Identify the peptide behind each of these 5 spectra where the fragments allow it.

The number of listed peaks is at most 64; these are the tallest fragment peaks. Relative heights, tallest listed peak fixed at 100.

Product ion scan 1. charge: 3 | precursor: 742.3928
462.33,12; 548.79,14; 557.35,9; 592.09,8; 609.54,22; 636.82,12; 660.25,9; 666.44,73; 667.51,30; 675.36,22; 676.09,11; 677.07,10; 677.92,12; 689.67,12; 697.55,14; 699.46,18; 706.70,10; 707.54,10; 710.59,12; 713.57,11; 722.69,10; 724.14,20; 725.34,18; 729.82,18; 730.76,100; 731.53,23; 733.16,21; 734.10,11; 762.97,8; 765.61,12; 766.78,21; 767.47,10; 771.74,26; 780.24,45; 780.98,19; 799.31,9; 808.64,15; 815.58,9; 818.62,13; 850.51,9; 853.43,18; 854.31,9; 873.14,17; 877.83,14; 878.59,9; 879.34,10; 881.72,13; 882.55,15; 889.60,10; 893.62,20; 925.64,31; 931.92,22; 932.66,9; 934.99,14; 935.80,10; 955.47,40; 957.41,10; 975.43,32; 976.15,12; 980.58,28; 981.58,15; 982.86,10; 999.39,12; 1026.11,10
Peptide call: KN(deam)STPLAASFNLSGAVGFVSTR
P(correct): 80%
Could also be: KNSTPLAASFN(deam)LSGAVGFVSTR [5%]; another sequence or form [15%]
Peak identities (top candidate):
462.33,12 [y_4+]; 548.79,14 [unknown]; 557.35,9 [unknown]; 592.09,8 [unknown]; 609.54,22 [y_5+]; 636.82,12 [unknown]; 660.25,9 [unknown]; 666.44,73 [y_6+]; 667.51,30 [y_6+ 13C]; 675.36,22 [unknown]; 676.09,11 [unknown]; 677.07,10 [unknown]; 677.92,12 [y_13++]; 689.67,12 [unknown]; 697.55,14 [unknown]; 699.46,18 [unknown]; 706.70,10 [unknown]; 707.54,10 [unknown]; 710.59,12 [unknown]; 713.57,11 [b_7+]; 722.69,10 [unknown]; 724.14,20 [unknown]; 725.34,18 [unknown]; 729.82,18 [unknown]; 730.76,100 [b_15++]; 731.53,23 [unknown]; 733.16,21 [unknown]; 734.10,11 [unknown]; 762.97,8 [unknown]; 765.61,12 [y_7+]; 766.78,21 [unknown]; 767.47,10 [unknown]; 771.74,26 [unknown]; 780.24,45 [b_16++]; 780.98,19 [unknown]; 799.31,9 [unknown]; 808.64,15 [unknown]; 815.58,9 [unknown]; 818.62,13 [unknown]; 850.51,9 [unknown]; 853.43,18 [unknown]; 854.31,9 [unknown]; 873.14,17 [unknown]; 877.83,14 [unknown]; 878.59,9 [unknown]; 879.34,10 [unknown]; 881.72,13 [unknown]; 882.55,15 [b_18++]; 889.60,10 [unknown]; 893.62,20 [y_9+]; 925.64,31 [unknown]; 931.92,22 [unknown]; 932.66,9 [unknown]; 934.99,14 [unknown]; 935.80,10 [unknown]; 955.47,40 [unknown]; 957.41,10 [unknown]; 975.43,32 [b_20++]; 976.15,12 [unknown]; 980.58,28 [y_10+]; 981.58,15 [y_10+ 13C]; 982.86,10 [unknown]; 999.39,12 [unknown]; 1026.11,10 [b_21++]

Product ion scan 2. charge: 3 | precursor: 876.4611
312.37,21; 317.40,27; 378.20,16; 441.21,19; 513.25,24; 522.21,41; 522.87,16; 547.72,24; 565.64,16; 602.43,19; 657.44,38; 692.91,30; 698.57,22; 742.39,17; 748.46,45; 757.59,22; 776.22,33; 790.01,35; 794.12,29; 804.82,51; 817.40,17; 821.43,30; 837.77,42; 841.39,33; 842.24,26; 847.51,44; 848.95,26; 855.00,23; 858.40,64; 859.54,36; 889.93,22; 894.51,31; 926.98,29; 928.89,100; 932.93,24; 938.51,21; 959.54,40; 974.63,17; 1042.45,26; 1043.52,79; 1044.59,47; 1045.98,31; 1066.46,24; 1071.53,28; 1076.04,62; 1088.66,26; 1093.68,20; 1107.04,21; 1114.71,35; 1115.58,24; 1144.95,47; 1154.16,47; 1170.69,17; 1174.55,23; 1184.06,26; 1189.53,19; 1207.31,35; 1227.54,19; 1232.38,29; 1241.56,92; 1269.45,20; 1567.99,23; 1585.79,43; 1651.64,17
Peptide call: IETDIDATEVILSLAPETN(deam)GQVAVK
P(correct): 80%
Could also be: IETDIDATEVILSLAPETNGQ(deam)VAVK [5%]
Peak identities (top candidate):
312.37,21 [unknown]; 317.40,27 [y_3+]; 378.20,16 [unknown]; 441.21,19 [b_4-H2O+]; 513.25,24 [unknown]; 522.21,41 [unknown]; 522.87,16 [unknown]; 547.72,24 [unknown]; 565.64,16 [unknown]; 602.43,19 [unknown]; 657.44,38 [b_12++]; 692.91,30 [unknown]; 698.57,22 [y_7-H2O+]; 742.39,17 [unknown]; 748.46,45 [b_14-H2O++]; 757.59,22 [b_14++]; 776.22,33 [unknown]; 790.01,35 [unknown]; 794.12,29 [unknown]; 804.82,51 [unknown]; 817.40,17 [y_8+]; 821.43,30 [unknown]; 837.77,42 [unknown]; 841.39,33 [b_16++ or b_8-H2O+]; 842.24,26 [unknown]; 847.51,44 [unknown]; 848.95,26 [unknown]; 855.00,23 [unknown]; 858.40,64 [unknown]; 859.54,36 [unknown]; 889.93,22 [unknown]; 894.51,31 [unknown]; 926.98,29 [unknown]; 928.89,100 [unknown]; 932.93,24 [unknown]; 938.51,21 [unknown]; 959.54,40 [unknown]; 974.63,17 [unknown]; 1042.45,26 [b_20++]; 1043.52,79 [y_10+]; 1044.59,47 [y_10+ 13C]; 1045.98,31 [unknown]; 1066.46,24 [unknown]; 1071.53,28 [unknown]; 1076.04,62 [unknown]; 1088.66,26 [unknown]; 1093.68,20 [unknown]; 1107.04,21 [b_21++]; 1114.71,35 [y_11+]; 1115.58,24 [y_11+ 13C]; 1144.95,47 [unknown]; 1154.16,47 [unknown]; 1170.69,17 [unknown]; 1174.55,23 [unknown]; 1184.06,26 [unknown]; 1189.53,19 [unknown]; 1207.31,35 [unknown]; 1227.54,19 [y_12+]; 1232.38,29 [b_24-H2O++]; 1241.56,92 [b_24++]; 1269.45,20 [unknown]; 1567.99,23 [unknown]; 1585.79,43 [unknown]; 1651.64,17 [unknown]

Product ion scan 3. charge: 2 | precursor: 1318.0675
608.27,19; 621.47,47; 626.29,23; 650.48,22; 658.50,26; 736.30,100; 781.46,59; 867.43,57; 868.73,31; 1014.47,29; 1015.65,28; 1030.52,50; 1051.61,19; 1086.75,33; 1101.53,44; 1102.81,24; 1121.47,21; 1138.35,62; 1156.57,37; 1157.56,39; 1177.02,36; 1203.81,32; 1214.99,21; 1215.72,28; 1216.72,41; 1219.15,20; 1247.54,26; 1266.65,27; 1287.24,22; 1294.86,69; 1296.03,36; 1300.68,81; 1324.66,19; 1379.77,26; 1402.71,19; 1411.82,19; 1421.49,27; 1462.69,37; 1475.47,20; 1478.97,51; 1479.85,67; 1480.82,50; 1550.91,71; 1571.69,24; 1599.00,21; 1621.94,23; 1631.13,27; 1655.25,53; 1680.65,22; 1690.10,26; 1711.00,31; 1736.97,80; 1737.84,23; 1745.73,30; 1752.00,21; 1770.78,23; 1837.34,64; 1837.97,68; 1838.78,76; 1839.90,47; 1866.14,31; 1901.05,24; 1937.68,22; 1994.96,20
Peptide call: NGNQIDGVTDAATYNAYMN(deam)GGSEGSK
P(correct): 85%
Could also be: another sequence or form [15%]
Modifications: deamidation on N19; Bonds covered: 11 of 25; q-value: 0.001; Order not shown by the fragments: N1-V8, T13-Y14, G20-K26
Peak identities:
608.27,19 [unknown]; 621.47,47 [y_7+]; 626.29,23 [unknown]; 650.48,22 [unknown]; 658.50,26 [unknown]; 736.30,100 [y_8+]; 781.46,59 [b_8-NH3+]; 867.43,57 [y_9+]; 868.73,31 [unknown]; 1014.47,29 [b_10+]; 1015.65,28 [unknown]; 1030.52,50 [y_10+]; 1051.61,19 [unknown]; 1086.75,33 [unknown]; 1101.53,44 [y_11+]; 1102.81,24 [y_22-H2O++]; 1121.47,21 [unknown]; 1138.35,62 [unknown]; 1156.57,37 [b_12+]; 1157.56,39 [unknown]; 1177.02,36 [unknown]; 1203.81,32 [unknown]; 1214.99,21 [unknown]; 1215.72,28 [y_12+]; 1216.72,41 [unknown]; 1219.15,20 [unknown]; 1247.54,26 [unknown]; 1266.65,27 [unknown]; 1287.24,22 [unknown]; 1294.86,69 [unknown]; 1296.03,36 [unknown]; 1300.68,81 [unknown]; 1324.66,19 [unknown]; 1379.77,26 [unknown]; 1402.71,19 [b_14-H2O+]; 1411.82,19 [unknown]; 1421.49,27 [unknown]; 1462.69,37 [unknown]; 1475.47,20 [unknown]; 1478.97,51 [unknown]; 1479.85,67 [y_14+]; 1480.82,50 [y_14+ 13C]; 1550.91,71 [y_15+]; 1571.69,24 [unknown]; 1599.00,21 [unknown]; 1621.94,23 [y_16+]; 1631.13,27 [unknown]; 1655.25,53 [unknown]; 1680.65,22 [unknown]; 1690.10,26 [unknown]; 1711.00,31 [unknown]; 1736.97,80 [y_17+]; 1737.84,23 [y_17+ 13C]; 1745.73,30 [unknown]; 1752.00,21 [b_17-NH3+]; 1770.78,23 [unknown]; 1837.34,64 [unknown]; 1837.97,68 [y_18+]; 1838.78,76 [y_18+ 13C]; 1839.90,47 [unknown]; 1866.14,31 [unknown]; 1901.05,24 [unknown]; 1937.68,22 [unknown]; 1994.96,20 [unknown]

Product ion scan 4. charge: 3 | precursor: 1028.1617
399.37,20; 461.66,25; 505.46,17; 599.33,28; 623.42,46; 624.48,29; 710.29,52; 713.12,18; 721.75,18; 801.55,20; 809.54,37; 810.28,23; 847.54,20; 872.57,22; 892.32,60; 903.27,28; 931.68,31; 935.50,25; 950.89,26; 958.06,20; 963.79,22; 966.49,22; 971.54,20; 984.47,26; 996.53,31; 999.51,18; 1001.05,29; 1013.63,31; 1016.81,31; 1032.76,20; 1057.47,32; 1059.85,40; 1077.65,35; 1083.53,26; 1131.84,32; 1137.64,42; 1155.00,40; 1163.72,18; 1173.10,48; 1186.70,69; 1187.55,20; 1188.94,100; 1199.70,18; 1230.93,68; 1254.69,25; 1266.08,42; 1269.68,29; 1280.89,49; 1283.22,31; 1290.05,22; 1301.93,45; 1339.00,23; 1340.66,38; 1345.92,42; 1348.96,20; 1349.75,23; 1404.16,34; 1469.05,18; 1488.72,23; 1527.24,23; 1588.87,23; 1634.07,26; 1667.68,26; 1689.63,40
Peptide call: LTNEDILNAVADMSVMDVVELVSAM(ox)EEK isolated at M+1
P(correct): 90%
Modifications: oxidation on M25; Bonds covered: 8 of 27; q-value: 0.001; Order not shown by the fragments: L1-A9, A11-D12, M13-L21, M25-E26, E27-K28
Peak identities:
399.37,20 [unknown]; 461.66,25 [unknown]; 505.46,17 [unknown]; 599.33,28 [unknown]; 623.42,46 [y_5+]; 624.48,29 [unknown]; 710.29,52 [y_6+]; 713.12,18 [unknown]; 721.75,18 [unknown]; 801.55,20 [unknown]; 809.54,37 [y_7+]; 810.28,23 [unknown]; 847.54,20 [unknown]; 872.57,22 [unknown]; 892.32,60 [unknown]; 903.27,28 [unknown]; 931.68,31 [unknown]; 935.50,25 [unknown]; 950.89,26 [unknown]; 958.06,20 [unknown]; 963.79,22 [unknown]; 966.49,22 [b_18++ or b_9-H2O+]; 971.54,20 [unknown]; 984.47,26 [b_9+]; 996.53,31 [unknown]; 999.51,18 [unknown]; 1001.05,29 [unknown]; 1013.63,31 [unknown]; 1016.81,31 [unknown]; 1032.76,20 [unknown]; 1057.47,32 [unknown]; 1059.85,40 [unknown]; 1077.65,35 [unknown]; 1083.53,26 [b_10+]; 1131.84,32 [unknown]; 1137.64,42 [unknown]; 1155.00,40 [unknown]; 1163.72,18 [unknown]; 1173.10,48 [unknown]; 1186.70,69 [b_22++]; 1187.55,20 [unknown]; 1188.94,100 [unknown]; 1199.70,18 [unknown]; 1230.93,68 [unknown]; 1254.69,25 [unknown]; 1266.08,42 [b_24++]; 1269.68,29 [b_12+]; 1280.89,49 [unknown]; 1283.22,31 [unknown]; 1290.05,22 [unknown]; 1301.93,45 [unknown]; 1339.00,23 [unknown]; 1340.66,38 [unknown]; 1345.92,42 [unknown]; 1348.96,20 [unknown]; 1349.75,23 [unknown]; 1404.16,34 [b_26++]; 1469.05,18 [unknown]; 1488.72,23 [unknown]; 1527.24,23 [unknown]; 1588.87,23 [unknown]; 1634.07,26 [unknown]; 1667.68,26 [unknown]; 1689.63,40 [unknown]

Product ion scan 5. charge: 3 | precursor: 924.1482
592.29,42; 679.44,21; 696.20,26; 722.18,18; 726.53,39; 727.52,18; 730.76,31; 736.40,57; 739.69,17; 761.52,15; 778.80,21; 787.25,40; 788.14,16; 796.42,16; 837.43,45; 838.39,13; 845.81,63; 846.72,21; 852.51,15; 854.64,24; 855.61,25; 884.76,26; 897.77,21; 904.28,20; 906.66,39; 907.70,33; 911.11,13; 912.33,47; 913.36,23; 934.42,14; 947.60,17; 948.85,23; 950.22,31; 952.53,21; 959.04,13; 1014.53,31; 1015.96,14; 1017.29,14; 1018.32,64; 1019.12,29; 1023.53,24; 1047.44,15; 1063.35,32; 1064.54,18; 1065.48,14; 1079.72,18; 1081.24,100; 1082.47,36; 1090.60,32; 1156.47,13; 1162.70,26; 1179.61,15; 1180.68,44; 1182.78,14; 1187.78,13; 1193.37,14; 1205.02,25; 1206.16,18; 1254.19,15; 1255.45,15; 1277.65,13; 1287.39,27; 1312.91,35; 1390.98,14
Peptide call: VVVVDTLKPQPTISLVEDTGSNN(deam)TDK
P(correct): 50%
Could also be: VVVVDTLKPQPTISLVEDTGSN(deam)NTDK [45%]
Peak identities (top candidate):
592.29,42 [y_5+]; 679.44,21 [y_6+]; 696.20,26 [b_13++]; 722.18,18 [unknown]; 726.53,39 [b_7+]; 727.52,18 [b_7+ 13C]; 730.76,31 [unknown]; 736.40,57 [y_7+]; 739.69,17 [b_14++]; 761.52,15 [unknown]; 778.80,21 [unknown]; 787.25,40 [unknown]; 788.14,16 [unknown]; 796.42,16 [unknown]; 837.43,45 [y_8+]; 838.39,13 [y_8+ 13C]; 845.81,63 [b_16++]; 846.72,21 [unknown]; 852.51,15 [unknown]; 854.64,24 [b_8+]; 855.61,25 [unknown]; 884.76,26 [unknown]; 897.77,21 [unknown]; 904.28,20 [unknown]; 906.66,39 [unknown]; 907.70,33 [unknown]; 911.11,13 [unknown]; 912.33,47 [unknown]; 913.36,23 [unknown]; 934.42,14 [y_9-H2O+]; 947.60,17 [unknown]; 948.85,23 [unknown]; 950.22,31 [unknown]; 952.53,21 [y_9+]; 959.04,13 [y_18++]; 1014.53,31 [unknown]; 1015.96,14 [unknown]; 1017.29,14 [unknown]; 1018.32,64 [b_19++]; 1019.12,29 [unknown]; 1023.53,24 [unknown]; 1047.44,15 [unknown]; 1063.35,32 [unknown]; 1064.54,18 [unknown]; 1065.48,14 [unknown]; 1079.72,18 [b_10+ or y_20++]; 1081.24,100 [b_21-H2O++]; 1082.47,36 [unknown]; 1090.60,32 [b_21++]; 1156.47,13 [unknown]; 1162.70,26 [unknown]; 1179.61,15 [unknown]; 1180.68,44 [y_11+]; 1182.78,14 [unknown]; 1187.78,13 [y_22++]; 1193.37,14 [unknown]; 1205.02,25 [b_23++]; 1206.16,18 [unknown]; 1254.19,15 [unknown]; 1255.45,15 [b_24++]; 1277.65,13 [unknown]; 1287.39,27 [unknown]; 1312.91,35 [b_25++]; 1390.98,14 [b_13+]

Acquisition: Organisms in this study: Bathymodiolus thermophilus and Bathymodiolus azoricus. Sample conditions: material: gill tissue. Cleaved with trypsin. The fragment scans are low resolution (about ±0.5 m/z).